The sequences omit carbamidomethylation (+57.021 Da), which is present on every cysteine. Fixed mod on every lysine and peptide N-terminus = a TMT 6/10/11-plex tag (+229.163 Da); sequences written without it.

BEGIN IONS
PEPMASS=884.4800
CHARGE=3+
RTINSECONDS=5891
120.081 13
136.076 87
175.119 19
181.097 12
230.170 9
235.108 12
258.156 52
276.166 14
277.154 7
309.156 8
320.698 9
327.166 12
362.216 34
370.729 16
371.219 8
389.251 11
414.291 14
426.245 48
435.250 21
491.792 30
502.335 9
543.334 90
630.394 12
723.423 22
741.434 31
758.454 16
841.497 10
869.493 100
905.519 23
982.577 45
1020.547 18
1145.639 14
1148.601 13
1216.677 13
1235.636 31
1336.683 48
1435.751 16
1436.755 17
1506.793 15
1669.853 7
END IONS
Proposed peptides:
  ALEPTQLYAVTSQDFQQLLTR	0.99
PTMs: only the fixed ones
Theoretical neutral mass: 2650.4169 Da
Intensity explained: 83%
Bonds covered: 18 of 20
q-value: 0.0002
Assigned peaks:
m/z 175.12: y1
m/z 276.17: y2
m/z 389.25: y3
m/z 502.34: y4
m/z 630.39: y5
m/z 758.45: y6
m/z 905.52: y7
m/z 1020.55: y8
m/z 1148.60: y9
m/z 1235.64: y10
m/z 1336.68: y11
m/z 1435.75: y12
m/z 1506.79: y13
m/z 1669.85: y14
m/z 414.29: b2
m/z 543.33: b3
m/z 741.43: b5
m/z 869.49: b6
m/z 982.58: b7
m/z 1145.64: b8
m/z 1216.68: b9
m/z 258.16: y2-H2O
m/z 371.22: y6-NH3(2+)
m/z 723.42: b5-H2O
m/z 841.50: a6
m/z 235.11: int. YA
m/z 277.15: int. LY
m/z 309.16: int. PTQ-H2O
m/z 327.17: int. PTQ
m/z 120.08: imm F
m/z 136.08: imm Y
m/z 230.17: intact tag
m/z 1436.76: y12 isotope

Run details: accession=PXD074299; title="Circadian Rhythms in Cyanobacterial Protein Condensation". The origin of the sample is Synechococcus elongatus PCC 7942 = FACHB-805. Enzyme used for proteolysis: trypsin. Acquired on Orbitrap Fusion Lumos with HCD.